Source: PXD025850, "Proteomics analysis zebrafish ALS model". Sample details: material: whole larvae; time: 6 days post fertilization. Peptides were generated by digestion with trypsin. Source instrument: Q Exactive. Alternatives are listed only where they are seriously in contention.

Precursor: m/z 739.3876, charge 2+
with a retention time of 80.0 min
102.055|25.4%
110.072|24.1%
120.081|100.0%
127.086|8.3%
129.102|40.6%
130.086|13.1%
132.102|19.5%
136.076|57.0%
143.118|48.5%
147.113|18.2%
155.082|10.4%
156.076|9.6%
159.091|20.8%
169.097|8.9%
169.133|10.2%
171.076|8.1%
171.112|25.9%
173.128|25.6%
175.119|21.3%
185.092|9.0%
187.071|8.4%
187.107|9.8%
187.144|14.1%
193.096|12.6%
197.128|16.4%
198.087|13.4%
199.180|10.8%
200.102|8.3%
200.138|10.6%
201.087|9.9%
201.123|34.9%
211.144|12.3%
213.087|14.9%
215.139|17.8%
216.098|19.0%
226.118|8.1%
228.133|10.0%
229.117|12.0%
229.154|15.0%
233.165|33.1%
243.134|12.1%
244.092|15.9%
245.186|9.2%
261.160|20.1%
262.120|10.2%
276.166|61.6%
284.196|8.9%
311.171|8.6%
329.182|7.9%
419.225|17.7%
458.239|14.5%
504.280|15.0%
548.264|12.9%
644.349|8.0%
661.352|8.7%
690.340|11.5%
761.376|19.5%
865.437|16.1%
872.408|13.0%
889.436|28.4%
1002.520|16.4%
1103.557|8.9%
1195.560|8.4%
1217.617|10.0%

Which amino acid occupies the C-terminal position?
Lysine [K].

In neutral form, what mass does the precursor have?
Take the m/z, subtract 1.00728, multiply what remains by 2, and you get 1476.761 Da.

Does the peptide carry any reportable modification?
None to report.

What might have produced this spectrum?
1) GILSNQGFLEGSQK, firm, 99%

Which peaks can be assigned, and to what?
102.06 (Imm-E) | 120.08 (Imm-F) | 129.10 (y1-18) | 130.09 (y1-17) | 143.12 (a2) | 147.11 (y1) | 171.11 (b2) | 284.20 (b3) | 419.23 (y4) | 548.26 (y5) | 661.35 (y6) | 865.44 (y8)